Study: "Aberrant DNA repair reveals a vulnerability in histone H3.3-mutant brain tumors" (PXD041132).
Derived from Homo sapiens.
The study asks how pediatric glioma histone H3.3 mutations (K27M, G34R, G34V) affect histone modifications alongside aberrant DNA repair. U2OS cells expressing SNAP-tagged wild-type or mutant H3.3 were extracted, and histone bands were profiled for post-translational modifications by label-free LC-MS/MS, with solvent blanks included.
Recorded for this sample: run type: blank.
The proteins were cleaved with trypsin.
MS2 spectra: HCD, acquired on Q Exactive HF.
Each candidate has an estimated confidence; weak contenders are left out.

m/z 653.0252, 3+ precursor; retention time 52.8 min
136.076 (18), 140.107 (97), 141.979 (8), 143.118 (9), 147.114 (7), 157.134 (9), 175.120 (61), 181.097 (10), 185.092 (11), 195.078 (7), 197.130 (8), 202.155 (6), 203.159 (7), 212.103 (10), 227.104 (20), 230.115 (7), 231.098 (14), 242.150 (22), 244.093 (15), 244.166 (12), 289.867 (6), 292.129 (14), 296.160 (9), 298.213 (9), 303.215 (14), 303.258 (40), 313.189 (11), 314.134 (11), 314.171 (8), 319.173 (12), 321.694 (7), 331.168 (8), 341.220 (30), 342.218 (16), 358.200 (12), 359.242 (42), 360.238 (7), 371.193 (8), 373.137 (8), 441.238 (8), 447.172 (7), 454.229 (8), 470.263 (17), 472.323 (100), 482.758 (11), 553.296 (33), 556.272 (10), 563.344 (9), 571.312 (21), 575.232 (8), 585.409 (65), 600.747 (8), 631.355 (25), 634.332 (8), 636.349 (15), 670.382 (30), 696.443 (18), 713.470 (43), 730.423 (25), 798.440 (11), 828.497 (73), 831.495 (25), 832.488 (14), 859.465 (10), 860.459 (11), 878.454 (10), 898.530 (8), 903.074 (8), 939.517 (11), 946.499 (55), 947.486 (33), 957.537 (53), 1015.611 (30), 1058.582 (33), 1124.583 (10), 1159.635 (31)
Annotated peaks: 175.120 is y1 | 359.242 is y2 | 472.323 is y3 | 585.409 is y4 | 713.470 is y5 | 828.497 is y6 | 957.537 is y7 | 1058.582 is y8 | 1159.635 is y9 | 341.220 is b3 | 470.263 is b4 | 571.312 is b5 | 670.382 is b6 | 798.440 is b7 | 342.218 is y2-NH3 | 696.443 is y5-NH3 | 553.296 is b5-H2O | 441.238 is b8-H2O++ | 212.103 is internal-QT-H2O | 230.115 is internal-QT | 231.098 is internal-ET | 242.150 is internal-GK[Propionyl] | 244.093 is internal-DQ | 296.160 is internal-K[Propionyl]E-H2O | 298.213 is internal-LK[Propionyl] | 314.171 is internal-K[Propionyl]E | 371.193 is internal-GK[Propionyl]E | 373.137 is internal-EDQ | 447.172 is internal-TTED
Interpretation: VGK[Propionyl]ETVQTTEDQILK[Propionyl]R
P(correct): 90%
Other candidates: n/a
Mods: propionylation on K3 and propionylation on K15
Elemental formula: C84H145N23O30
Calculated mass: 1956.0528 Da
Error: +0.5 ppm
Explained intensity: 53%
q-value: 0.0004
Species: Homo sapiens
Precursor neutral mass: 1956.054 Da
Order not fixed by the main ion series: V1-K3